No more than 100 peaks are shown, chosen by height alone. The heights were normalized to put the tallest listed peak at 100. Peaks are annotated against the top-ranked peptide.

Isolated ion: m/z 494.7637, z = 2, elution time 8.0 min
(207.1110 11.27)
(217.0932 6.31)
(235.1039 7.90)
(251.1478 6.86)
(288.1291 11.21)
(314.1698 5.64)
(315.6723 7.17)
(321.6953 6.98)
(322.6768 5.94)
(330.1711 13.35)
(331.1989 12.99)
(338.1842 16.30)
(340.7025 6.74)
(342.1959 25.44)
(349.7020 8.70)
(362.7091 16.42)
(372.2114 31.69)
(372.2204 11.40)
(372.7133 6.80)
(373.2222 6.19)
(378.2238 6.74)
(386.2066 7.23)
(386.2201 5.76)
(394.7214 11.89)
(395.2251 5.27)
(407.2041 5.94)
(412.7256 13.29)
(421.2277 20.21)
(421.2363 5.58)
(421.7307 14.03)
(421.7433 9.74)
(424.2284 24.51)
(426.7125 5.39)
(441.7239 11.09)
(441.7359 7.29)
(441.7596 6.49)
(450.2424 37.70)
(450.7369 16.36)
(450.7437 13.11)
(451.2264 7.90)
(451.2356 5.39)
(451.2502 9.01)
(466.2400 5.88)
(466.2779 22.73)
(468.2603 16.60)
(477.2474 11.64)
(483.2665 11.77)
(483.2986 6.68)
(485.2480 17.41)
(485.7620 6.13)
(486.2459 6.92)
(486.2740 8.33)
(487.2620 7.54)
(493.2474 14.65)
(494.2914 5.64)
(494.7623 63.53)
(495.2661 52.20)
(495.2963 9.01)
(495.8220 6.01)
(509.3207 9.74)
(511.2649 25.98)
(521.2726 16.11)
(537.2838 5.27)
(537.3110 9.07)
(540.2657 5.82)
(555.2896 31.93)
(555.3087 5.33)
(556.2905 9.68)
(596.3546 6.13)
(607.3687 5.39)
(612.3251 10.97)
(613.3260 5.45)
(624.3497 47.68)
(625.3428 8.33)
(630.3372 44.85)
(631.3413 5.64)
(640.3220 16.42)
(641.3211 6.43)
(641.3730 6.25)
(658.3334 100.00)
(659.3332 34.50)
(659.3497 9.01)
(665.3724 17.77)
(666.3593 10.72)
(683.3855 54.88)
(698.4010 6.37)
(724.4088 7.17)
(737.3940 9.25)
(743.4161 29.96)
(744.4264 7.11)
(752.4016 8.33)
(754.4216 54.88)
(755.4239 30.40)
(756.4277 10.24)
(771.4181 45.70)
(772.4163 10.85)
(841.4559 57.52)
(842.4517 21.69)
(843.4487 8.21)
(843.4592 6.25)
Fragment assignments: 331.1989 [y(3) +IQA], 468.2603 [y(4) +H], 555.2896 [y(5) +S], 683.3855 [y(6) +K], 342.1959 [y(6)(2+)], 754.4216 [y(7) +A], 841.4559 [y(8) +S], 421.2277 [y(8)(2+)], 235.1039 [b(2) +FS], 521.2726 [b(5) +AKS], 658.3334 [b(6) +H], 771.4181 [b(7) +I], 386.2066 [b(7)(2+)], 450.2424 [b(8)(2+) +Q], 314.1698 [y(3)-NH3], 451.2264 [y(4)-NH3], 537.2838 [y(5)-H2O], 665.3724 [y(6)-H2O], 666.3593 [y(6)-NH3], 737.3940 [y(7)-NH3], 217.0932 [b(2)-H2O], 288.1291 [b(3)-H2O], 640.3220 [b(6)-H2O], 441.7239 [b(8)-NH3(2+)], 207.1110 [a(2)], 630.3372 [a(6)], 743.4161 [a(7)], 485.7620 [parent-H2O(2+)], 494.7623 [parent(2+)], 338.1842 [int. SHI], 424.2284 [int. AKSH], 466.2400 [int. SHIQ], 466.2779 [int. KSHI], 421.7307 [y(8)(2+) isotope], 450.7437 [b(8)(2+) isotope], 495.2661 [parent(2+) isotope], 556.2905 [y(5) isotope], 631.3413 [a(6) isotope], 641.3211 [b(6)-H2O isotope], 659.3332 [b(6) isotope], 744.4264 [a(7) isotope], 755.4239 [y(7) isotope], 756.4277 [y(7) 2nd isotope], 772.4163 [b(7) isotope], 842.4517 [y(8) isotope], 843.4487 [y(8) 2nd isotope], 843.4592 [y(8) 2nd isotope]
Sequences that fit: {"FSAKSHIQA": "99%"}
Molecular formula: C44H69N13O13; Calculated mass: 987.5138 Da; Share of listed intensity explained: 67%; Source protein: Translocon-associated protein subunit delta (Ssr4, Q62186); Location: 164-172; Measured neutral mass: 987.513 Da

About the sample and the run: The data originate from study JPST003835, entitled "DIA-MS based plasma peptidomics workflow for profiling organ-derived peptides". Source organism: Mus musculus. Conditions of this sample: material: pancreas; extract: endogenous peptide extract. Which protease was used? None; the peptides were measured undigested. Instrument used: timsTOF HT.